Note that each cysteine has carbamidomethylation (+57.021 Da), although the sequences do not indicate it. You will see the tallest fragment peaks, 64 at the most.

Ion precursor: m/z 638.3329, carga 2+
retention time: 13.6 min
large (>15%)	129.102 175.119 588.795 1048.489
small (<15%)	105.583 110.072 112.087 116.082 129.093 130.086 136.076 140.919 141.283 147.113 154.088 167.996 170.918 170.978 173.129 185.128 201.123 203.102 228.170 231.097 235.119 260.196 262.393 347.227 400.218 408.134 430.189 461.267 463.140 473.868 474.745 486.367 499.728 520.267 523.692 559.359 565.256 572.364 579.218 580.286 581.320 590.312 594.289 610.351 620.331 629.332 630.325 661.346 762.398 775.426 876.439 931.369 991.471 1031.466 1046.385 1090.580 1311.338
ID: VKGDNTAENSLK 99%
PTMs: none; Molecular formula: C52H90N16O21; Calculated mass: 1274.6466 Da; Organism: Marchantia polymorpha; Neutral mass: 1274.651 Da
What each peak is:
y1	147.113
y2	260.196
y3	347.227
y4	461.267
y5	590.312
y6	661.346
y7	762.398
y8	876.439
y9	991.471
y10	1048.489
y11^2	588.795
b2	228.170
b4	400.218
y1-H2O	129.102
y1-NH3	130.086
y10-NH3	1031.466
y11-NH3^2	580.286
b10-H2O^2	499.728

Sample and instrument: Organism(s): Marchantia polymorpha. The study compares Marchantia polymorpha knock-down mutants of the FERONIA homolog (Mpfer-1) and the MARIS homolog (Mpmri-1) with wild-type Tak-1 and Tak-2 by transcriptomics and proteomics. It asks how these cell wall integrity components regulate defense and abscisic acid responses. Experimental condition: run type: fraction series; material: thallus with rhizoids; pooled conditions: Tak-1, Tak-2, Mpfer-1, Mpmri-1; extract: strong cation exchange fractionation; fraction: SCX fraction 7. Protein digestion was performed with trypsin. MS2 spectra: HCD, acquired on Q Exactive Plus.